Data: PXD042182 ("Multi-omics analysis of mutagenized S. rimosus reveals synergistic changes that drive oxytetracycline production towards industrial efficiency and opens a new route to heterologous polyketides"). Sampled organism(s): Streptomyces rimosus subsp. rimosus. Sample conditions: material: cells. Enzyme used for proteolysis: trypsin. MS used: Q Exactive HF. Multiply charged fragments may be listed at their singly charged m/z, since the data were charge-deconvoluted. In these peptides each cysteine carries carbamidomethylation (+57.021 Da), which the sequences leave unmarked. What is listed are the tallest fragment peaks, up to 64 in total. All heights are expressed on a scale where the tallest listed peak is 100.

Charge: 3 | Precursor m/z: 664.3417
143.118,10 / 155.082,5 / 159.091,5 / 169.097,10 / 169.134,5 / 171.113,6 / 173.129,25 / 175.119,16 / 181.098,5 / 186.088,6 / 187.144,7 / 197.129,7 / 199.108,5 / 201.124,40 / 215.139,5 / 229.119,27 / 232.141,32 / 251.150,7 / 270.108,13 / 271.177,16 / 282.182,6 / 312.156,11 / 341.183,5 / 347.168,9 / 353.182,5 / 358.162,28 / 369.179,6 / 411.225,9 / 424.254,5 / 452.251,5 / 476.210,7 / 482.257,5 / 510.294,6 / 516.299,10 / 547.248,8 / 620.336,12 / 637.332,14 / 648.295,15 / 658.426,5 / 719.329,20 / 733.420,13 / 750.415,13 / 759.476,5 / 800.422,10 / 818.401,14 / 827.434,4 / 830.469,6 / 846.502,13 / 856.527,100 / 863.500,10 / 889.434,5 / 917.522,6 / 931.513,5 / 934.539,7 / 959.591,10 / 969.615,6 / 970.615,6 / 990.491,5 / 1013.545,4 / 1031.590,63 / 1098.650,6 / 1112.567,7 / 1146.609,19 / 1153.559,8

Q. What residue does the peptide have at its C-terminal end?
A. R = arginine.

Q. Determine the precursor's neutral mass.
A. A neutral mass of 1990.003 Da follows from (m/z − 1.00728) × 3.

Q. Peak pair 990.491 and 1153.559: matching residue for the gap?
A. A difference of 163.068 is observed; it matches tyrosine (Y), residue mass 163.063.

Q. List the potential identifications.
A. SIQPVDVVYTAVATAEN(deam)GR
Confidence in the match: firm
Alternative assignments: -

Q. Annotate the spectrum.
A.
a2	173.129
y1	175.119
b2	201.124
y2	232.141
b3-17	312.156
y3	347.168
PVDV internal	411.225
y4	476.210
PVDVV internal	510.294
y5	547.248
y6	648.295
y7	719.329
y8	818.401
y9	889.434
y10	990.491
y11	1153.559